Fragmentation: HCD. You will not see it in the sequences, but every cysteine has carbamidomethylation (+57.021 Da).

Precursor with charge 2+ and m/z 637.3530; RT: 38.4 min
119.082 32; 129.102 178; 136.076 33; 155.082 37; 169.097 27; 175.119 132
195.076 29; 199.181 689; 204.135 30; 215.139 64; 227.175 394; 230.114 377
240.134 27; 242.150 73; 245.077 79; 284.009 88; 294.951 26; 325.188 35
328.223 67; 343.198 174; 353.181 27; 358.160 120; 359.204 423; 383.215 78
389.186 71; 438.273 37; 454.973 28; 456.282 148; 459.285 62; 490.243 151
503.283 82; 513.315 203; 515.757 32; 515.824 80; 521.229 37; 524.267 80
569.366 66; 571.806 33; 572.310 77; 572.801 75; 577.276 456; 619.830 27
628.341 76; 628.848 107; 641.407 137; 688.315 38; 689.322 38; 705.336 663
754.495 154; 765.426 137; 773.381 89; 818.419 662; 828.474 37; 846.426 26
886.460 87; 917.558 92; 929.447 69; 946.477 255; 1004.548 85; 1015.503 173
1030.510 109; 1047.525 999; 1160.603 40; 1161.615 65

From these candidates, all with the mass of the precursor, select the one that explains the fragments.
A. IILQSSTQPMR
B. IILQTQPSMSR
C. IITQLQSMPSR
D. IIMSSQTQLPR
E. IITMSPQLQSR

C, sequence IITQLQSMPSR.

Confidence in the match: 0.99
Annotation: 1047.525 is y9+ | 199.181 is a2+ | 705.336 is y6+ | 818.419 is y7+ | 577.276 is y5+ | 359.204 is y3+ | 227.175 is b2+ | 230.114 is TQ internal | 946.477 is y8+ | 343.198 is ITQ internal | 490.243 is y4+ | 456.282 is b4+ | 175.119 is y1+ | 628.848 is parent-H2O++ 13C | 524.267 is y9++ | 628.341 is parent-H2O++ | 242.150 is QL internal | 929.447 is y8-NH3+ | 328.223 is b3+ | 569.366 is b5+ | 215.139 is IT internal | 1160.603 is y10+ | 688.315 is y6-NH3+ | 438.273 is b4-H2O+ | 325.188 is ITQ-H2O internal | 571.806 is y10-H2O++ | 515.757 is y9-NH3++